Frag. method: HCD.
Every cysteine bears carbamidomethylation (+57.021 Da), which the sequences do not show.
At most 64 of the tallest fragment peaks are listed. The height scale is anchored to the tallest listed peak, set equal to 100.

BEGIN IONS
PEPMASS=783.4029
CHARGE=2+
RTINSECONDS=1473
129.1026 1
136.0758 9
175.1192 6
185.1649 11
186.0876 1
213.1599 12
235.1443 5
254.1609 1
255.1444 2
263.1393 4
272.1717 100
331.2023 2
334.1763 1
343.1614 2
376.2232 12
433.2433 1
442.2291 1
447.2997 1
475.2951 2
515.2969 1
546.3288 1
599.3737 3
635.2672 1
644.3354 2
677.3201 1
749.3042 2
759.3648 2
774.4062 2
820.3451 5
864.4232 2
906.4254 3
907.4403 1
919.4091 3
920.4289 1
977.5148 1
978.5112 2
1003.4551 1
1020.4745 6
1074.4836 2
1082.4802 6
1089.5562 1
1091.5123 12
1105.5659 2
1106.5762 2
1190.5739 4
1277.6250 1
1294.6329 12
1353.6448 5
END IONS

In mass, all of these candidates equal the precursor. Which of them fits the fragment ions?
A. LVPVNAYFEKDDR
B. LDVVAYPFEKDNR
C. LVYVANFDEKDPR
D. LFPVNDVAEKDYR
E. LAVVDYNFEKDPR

Answer: C
Matched ions (b and y): 4 for A, 2 for B, 16 for C, 1 for D and 5 for E.

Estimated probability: 99%
Peaks accounted for:
* 136.0758 = immonium Y
* 175.1192 = y1
* 185.1649 = a2
* 186.0876 = internal AN
* 213.1599 = b2
* 235.1443 = internal VY-28
* 254.1609 = y2-18
* 255.1444 = y2-17
* 263.1393 = internal VY
* 272.1717 = y2
* 334.1763 = internal YVA
* 376.2232 = b3
* 433.2433 = internal VYVA
* 447.2997 = a4
* 475.2951 = b4
* 515.2969 = y4
* 546.3288 = b5
* 644.3354 = y5
* 677.3201 = y11(2+)
* 759.3648 = y6
* 906.4254 = y7
* 1003.4551 = y8-17
* 1020.4745 = y8
* 1074.4836 = y9-17
* 1091.5123 = y9
* 1190.5739 = y10
* 1294.6329 = b11
* 1353.6448 = y11